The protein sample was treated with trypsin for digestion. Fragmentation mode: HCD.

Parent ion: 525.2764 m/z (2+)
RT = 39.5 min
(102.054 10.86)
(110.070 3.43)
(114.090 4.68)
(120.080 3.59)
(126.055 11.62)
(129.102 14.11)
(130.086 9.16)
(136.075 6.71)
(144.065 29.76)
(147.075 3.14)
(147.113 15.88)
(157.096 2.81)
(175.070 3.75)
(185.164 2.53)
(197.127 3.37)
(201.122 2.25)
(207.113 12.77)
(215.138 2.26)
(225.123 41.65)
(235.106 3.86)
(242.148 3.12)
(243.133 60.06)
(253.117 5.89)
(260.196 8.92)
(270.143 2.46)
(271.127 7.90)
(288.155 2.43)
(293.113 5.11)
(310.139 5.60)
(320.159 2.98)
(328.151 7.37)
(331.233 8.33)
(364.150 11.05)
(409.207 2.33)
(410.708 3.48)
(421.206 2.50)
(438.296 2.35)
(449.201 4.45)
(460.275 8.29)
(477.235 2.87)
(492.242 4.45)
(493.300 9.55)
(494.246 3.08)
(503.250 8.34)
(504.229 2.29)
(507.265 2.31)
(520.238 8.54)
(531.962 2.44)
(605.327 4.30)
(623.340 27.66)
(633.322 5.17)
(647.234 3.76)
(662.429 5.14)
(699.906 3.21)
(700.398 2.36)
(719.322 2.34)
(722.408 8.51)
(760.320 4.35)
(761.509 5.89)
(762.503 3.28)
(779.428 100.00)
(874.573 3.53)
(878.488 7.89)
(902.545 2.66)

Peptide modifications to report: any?
Yes, acetylation on the N-terminus.

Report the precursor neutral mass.
1048.538 Da, where the mass equals 2 times (m/z − 1.00728).

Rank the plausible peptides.
[Acetyl]-EVGVYEALK - very strong

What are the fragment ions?
102.054 (Imm-E), 129.102 (y1-H2O), 130.086 (y1-NH3), 136.075 (Imm-Y), 144.065 (a1), 147.113 (y1), 157.096 (internal VG), 243.133 (a2), 253.117 (b2-H2O), 260.196 (y2), 271.127 (b2), 293.113 (internal YE), 310.139 (b3-H2O), 320.159 (internal GVY), 328.151 (b3), 331.233 (y3), 364.150 (internal YEA), 409.207 (b4-H2O), 449.201 (internal GVYE), 460.275 (y4), 477.235 (internal YEAL), 605.327 (y5-H2O), 623.340 (y5), 719.322 (b6), 722.408 (y6), 779.428 (y7), 878.488 (y8)

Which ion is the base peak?
The ion at m/z 779.428 is y7, corresponding to the last 7 residues (GVYEALK), charge 1+.

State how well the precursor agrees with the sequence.
Calculated m/z: 525.2793; error: -5.5 ppm.

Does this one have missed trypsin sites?
Count: 0.

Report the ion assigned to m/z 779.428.
The ion y7 gives the peak at m/z 779.428; it corresponds to the last 7 residues (GVYEALK), charge 1+.